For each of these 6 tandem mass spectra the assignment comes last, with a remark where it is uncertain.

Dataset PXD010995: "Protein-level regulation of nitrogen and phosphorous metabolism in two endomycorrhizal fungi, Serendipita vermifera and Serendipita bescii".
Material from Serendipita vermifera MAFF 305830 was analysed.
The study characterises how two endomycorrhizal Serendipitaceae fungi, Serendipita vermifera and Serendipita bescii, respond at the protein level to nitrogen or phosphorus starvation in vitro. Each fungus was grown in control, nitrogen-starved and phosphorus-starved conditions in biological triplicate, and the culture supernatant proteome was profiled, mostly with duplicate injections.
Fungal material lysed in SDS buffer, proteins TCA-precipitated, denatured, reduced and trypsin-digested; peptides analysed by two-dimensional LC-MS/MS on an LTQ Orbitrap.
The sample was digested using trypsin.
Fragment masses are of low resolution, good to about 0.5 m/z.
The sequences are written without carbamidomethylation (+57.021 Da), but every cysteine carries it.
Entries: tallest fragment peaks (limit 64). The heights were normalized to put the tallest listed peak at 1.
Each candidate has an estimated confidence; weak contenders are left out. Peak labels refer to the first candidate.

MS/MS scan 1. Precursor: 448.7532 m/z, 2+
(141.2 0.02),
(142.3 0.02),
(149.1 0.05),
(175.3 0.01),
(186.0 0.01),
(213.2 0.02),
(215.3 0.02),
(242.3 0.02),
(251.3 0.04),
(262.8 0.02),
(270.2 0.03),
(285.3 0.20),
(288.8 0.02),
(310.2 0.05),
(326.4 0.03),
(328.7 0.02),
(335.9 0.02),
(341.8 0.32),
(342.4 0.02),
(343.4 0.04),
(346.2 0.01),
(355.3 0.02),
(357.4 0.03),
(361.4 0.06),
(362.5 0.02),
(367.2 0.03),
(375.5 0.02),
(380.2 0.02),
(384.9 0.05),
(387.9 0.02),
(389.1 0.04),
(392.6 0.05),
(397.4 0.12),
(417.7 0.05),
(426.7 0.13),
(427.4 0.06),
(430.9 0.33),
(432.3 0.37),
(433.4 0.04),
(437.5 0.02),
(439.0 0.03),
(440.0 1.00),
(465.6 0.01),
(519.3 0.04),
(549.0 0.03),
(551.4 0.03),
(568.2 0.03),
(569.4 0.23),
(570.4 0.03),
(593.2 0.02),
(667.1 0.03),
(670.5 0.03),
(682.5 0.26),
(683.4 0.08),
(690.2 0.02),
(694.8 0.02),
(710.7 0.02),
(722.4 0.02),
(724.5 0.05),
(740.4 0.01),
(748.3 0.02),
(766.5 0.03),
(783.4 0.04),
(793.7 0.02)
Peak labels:
y3 +GQ[Deamidated]R	361.4
y4 +A	432.3
y5 +H	569.4
y5²⁺	285.3
y6 +I	682.5
y6²⁺	341.8
y7 +T	783.4
y7-NH3	766.5
b3-H2O	310.2
p-H2O²⁺	440.0
y3 isotope	362.5
y4 isotope	433.4
y5 isotope	570.4
y6 isotope	683.4
Candidates, best first:
1. LTIHAGQ[Deamidated]R | 98%
Modified residues: deamidation on Q7 | Monoisotopic mass: 895.4876 Da | Explained intensity: 60% | Taxon: Serendipita vermifera | Residues the ladder does not order: G6-R8

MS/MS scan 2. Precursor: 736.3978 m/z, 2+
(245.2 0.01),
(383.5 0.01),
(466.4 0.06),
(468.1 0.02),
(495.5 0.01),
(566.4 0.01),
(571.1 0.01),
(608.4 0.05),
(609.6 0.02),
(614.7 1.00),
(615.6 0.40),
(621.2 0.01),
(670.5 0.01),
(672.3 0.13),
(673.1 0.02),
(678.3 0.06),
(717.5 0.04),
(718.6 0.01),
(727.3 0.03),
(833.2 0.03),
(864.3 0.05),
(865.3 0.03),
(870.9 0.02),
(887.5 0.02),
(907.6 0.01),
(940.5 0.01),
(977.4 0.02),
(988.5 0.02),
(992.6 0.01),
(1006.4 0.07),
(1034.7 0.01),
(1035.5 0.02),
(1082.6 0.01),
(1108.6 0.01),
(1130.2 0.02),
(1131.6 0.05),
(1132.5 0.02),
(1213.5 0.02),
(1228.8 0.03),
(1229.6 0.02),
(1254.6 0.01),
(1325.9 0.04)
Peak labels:
y4	466.4
y6 +LV	678.3
y8 +Q[Deamidated]G	864.3
y9 +I	977.4
y11 +PG	1131.6
y12 +P	1228.8
y12²⁺	614.7
y13²⁺ +N[Deamidated]	672.3
b7	608.4
b11	1006.4
y7-H2O	717.5
b11-H2O	988.5
p-H2O²⁺	727.3
y7-H2O isotope	718.6
y8 isotope	865.3
y11 isotope	1132.5
y12 isotope	1229.6
Candidates, best first:
1. GAN[Deamidated]PPGIQ[Deamidated]GLVTFAK | 95%
Modified residues: deamidation on N3 and deamidation on Q8 | Monoisotopic mass: 1470.7718 Da | Explained intensity: 68% | Taxon: Serendipita vermifera | Residues the ladder does not order: G1-A2, P5-G6, Q8-G9, L10-V11, T12-K15

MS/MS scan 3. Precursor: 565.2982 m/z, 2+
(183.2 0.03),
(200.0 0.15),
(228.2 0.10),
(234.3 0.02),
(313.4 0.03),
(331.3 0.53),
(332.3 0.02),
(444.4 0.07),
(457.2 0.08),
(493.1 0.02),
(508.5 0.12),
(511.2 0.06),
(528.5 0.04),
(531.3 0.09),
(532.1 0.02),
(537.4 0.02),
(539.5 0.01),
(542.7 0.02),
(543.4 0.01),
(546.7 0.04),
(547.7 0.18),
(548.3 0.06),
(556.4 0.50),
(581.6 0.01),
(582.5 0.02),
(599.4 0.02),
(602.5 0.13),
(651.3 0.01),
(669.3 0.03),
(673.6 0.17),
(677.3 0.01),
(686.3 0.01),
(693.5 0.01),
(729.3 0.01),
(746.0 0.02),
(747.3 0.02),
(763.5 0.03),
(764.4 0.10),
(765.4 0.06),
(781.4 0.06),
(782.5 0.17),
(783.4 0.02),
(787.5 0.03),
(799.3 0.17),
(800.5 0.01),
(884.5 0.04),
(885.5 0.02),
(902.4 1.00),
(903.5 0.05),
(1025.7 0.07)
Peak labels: no assignments
Candidates, best first: none found

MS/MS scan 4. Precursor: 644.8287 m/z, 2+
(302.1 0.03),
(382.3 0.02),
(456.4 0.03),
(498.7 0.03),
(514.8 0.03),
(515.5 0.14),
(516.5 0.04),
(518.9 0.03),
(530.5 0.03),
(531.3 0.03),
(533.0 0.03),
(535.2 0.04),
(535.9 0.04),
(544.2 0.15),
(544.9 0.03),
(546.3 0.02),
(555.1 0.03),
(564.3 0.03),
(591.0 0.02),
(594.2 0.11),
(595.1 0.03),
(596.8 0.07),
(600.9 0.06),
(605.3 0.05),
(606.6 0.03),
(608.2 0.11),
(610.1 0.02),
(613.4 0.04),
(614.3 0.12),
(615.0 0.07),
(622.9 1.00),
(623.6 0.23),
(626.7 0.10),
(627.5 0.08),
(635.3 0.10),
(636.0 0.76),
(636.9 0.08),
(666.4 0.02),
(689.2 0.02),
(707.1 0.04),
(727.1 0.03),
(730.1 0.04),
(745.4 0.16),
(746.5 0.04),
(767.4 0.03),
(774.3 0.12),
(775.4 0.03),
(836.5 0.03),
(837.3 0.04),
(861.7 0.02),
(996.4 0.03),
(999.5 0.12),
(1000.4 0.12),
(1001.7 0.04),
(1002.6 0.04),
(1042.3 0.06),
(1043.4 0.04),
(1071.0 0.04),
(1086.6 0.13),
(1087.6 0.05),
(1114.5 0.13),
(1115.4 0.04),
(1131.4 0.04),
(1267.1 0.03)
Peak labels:
y4	515.5
y5 +E[Cation:Na]	666.4
y6 +T	767.4
y9²⁺ +KYE	594.2
b5	622.9
b6 +E[Cation:Na]	774.3
b9 +LNL	1114.5
b5-H2O	605.3
a9	1086.6
p-H2O²⁺	636.0
y4 isotope	516.5
b6 isotope	775.4
b9 isotope	1115.4
Candidates, best first:
1. TKYETELNLR, carrying a sodium ion in place of a proton (+21.982 Da) at an undetermined site | 90%
Taxon: Homo sapiens

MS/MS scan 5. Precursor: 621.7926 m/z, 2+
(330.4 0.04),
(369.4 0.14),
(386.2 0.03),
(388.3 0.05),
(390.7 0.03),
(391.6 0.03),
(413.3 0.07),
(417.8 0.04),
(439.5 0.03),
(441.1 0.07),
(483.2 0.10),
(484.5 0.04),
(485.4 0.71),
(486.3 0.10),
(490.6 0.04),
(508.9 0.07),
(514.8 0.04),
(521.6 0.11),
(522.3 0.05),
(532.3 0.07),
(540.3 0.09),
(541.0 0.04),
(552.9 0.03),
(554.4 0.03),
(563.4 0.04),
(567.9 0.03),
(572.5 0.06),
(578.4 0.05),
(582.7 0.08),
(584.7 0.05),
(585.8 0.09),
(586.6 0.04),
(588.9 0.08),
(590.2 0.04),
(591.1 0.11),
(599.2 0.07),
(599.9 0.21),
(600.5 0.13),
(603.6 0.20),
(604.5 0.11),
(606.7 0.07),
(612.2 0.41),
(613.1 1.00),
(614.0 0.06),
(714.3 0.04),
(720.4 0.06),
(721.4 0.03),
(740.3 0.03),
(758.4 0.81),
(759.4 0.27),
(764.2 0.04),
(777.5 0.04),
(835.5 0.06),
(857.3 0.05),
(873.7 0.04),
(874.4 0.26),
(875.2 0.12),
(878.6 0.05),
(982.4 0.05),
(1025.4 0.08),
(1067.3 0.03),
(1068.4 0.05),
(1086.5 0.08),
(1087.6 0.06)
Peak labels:
y3 +PPR	369.4
y4 +N	483.2
y7 +TSS	758.4
y9²⁺ +FD[Cation:Na]	521.6
b4	485.4
b8	874.4
b10 +PP	1068.4
y7-H2O	740.3
y9-NH3	1025.4
b8-NH3	857.3
p-H2O²⁺	613.1
b4 isotope	486.3
y7 isotope	759.4
b8 isotope	875.2
Candidates, best first:
1. VTFDTSSNPPR and a sodium ion in place of a proton (+21.982 Da), position not fixed by the fragments | 90%
Taxon: Serendipita vermifera

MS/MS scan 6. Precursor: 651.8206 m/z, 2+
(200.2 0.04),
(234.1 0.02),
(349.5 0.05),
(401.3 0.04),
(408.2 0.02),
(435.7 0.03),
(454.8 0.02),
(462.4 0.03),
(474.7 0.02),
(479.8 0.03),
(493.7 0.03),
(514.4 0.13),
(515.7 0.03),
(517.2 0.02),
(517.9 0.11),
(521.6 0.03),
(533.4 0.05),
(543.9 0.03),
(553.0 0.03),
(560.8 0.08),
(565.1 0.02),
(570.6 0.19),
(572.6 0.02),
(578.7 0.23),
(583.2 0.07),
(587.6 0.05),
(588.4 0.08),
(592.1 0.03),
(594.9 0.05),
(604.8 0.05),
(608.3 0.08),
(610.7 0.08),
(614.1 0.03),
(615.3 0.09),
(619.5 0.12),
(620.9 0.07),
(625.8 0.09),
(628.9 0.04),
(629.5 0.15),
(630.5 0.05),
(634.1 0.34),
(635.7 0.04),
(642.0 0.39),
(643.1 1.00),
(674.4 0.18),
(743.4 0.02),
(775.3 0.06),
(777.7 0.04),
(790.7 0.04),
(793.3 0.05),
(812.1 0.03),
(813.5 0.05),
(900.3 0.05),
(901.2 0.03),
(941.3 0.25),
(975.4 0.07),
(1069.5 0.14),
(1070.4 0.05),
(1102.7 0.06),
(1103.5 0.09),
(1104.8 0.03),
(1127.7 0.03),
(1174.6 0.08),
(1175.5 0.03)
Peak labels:
y2 +SK	234.1
y6	674.4
y9 +YE[Cation:Na]D	1103.5
b2 +AQ	200.2
b4 +YE[Cation:Na]	514.4
b5 +D	629.5
b7 +IA	813.5
b8 +Q	941.3
b9 +K	1069.5
b10²⁺ +S	578.7
p-H2O²⁺	643.1
b5 isotope	630.5
b9 isotope	1070.4
Candidates, best first:
1. AQYEDIAQKSK, carrying a sodium ion in place of a proton (+21.982 Da) at an undetermined site | 90%
Taxon: Homo sapiens